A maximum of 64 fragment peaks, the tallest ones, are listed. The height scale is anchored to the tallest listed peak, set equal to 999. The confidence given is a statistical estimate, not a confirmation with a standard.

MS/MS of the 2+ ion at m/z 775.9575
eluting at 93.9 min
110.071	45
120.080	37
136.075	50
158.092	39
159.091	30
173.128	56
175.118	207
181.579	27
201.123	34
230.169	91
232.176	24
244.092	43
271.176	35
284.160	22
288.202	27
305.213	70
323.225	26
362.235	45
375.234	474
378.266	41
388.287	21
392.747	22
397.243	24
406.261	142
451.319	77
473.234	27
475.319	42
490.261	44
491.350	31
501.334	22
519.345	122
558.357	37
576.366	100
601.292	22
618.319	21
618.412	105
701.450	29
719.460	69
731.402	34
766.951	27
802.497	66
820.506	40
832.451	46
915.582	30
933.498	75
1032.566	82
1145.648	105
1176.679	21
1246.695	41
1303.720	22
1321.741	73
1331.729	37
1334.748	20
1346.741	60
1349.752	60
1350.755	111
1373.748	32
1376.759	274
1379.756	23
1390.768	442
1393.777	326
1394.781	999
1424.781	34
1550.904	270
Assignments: y1 +R = 175.118, y2 +I = 288.202, y3 +S = 375.234, y4 +D = 490.261, y5 +Q = 618.319, y6 +L = 731.402, y7 +T = 832.451, y8 +T = 933.498, y9 +V = 1032.566, y10 +I = 1145.648, b1 +[+304.2071]-T = 406.261, b2 +I = 519.345, b3 +V = 618.412, b4 +T = 719.460, b5 +T = 820.506, b8 +LQD = 1176.679, y1-NH3 = 158.092, y2-NH3 = 271.176, y4-NH3 = 473.234, y5-NH3 = 601.292, b2-H2O = 501.334, b4-H2O = 701.450, b5-H2O = 802.497, b6-H2O = 915.582, a1 = 378.266, a2 = 491.350, precursor-H2O++ = 766.951, precursor = 1550.904, cleaved tag = 305.213
Putative peptide: [+304.2071]-TIVTTLQDSIR [0.99]
Elemental formula: C61[13C]7H120N16[15N]2O22
Precursor mass error: +0.3 ppm
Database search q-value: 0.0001
Source protein: Thrombospondin-1 (Thbs1, P35441)
Precursor neutral mass: 1549.900 Da

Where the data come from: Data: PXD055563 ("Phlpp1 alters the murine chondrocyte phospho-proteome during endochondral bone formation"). organism=Mus musculus. Sample details: material: chondrocytes; extract: total protein (unenriched); fraction: 10. The proteins had been digested by trypsin. Instrument | Orbitrap Fusion Lumos.